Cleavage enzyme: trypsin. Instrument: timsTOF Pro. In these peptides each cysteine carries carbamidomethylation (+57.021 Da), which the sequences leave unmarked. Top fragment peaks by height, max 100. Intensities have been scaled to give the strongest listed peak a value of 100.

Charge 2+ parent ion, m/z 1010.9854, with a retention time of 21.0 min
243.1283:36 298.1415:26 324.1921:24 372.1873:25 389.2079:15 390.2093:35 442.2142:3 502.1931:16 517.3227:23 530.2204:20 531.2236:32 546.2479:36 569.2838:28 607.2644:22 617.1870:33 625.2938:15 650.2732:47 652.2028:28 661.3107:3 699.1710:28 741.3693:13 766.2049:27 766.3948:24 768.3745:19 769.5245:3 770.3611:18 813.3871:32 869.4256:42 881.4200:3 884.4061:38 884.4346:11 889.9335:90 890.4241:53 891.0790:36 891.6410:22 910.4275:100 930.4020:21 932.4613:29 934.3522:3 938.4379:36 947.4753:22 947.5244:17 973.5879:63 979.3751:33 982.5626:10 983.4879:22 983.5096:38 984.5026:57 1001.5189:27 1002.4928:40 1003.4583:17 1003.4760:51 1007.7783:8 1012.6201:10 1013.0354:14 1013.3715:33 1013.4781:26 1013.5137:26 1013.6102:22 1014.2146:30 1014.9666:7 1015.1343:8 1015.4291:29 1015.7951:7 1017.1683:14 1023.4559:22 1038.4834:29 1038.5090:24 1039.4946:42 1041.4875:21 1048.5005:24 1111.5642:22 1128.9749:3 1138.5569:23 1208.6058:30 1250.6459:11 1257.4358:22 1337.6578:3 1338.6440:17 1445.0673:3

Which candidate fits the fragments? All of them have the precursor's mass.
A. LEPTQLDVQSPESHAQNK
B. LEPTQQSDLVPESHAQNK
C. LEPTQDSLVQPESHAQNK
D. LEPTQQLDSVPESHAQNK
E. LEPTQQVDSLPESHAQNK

Candidate C.

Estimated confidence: 0.98
Peak annotations:
372.1873,y3-NH3
389.2079,y3
569.2838,b5
813.3871,y7
881.4200,y16-NH3++
884.4346,b8
889.9335,y16++
910.4275,y8
983.5096,b9
1002.4928,parent-NH3++
1038.5090,y9
1111.5642,b10
1208.6058,b11
1250.6459,y11
1337.6578,b12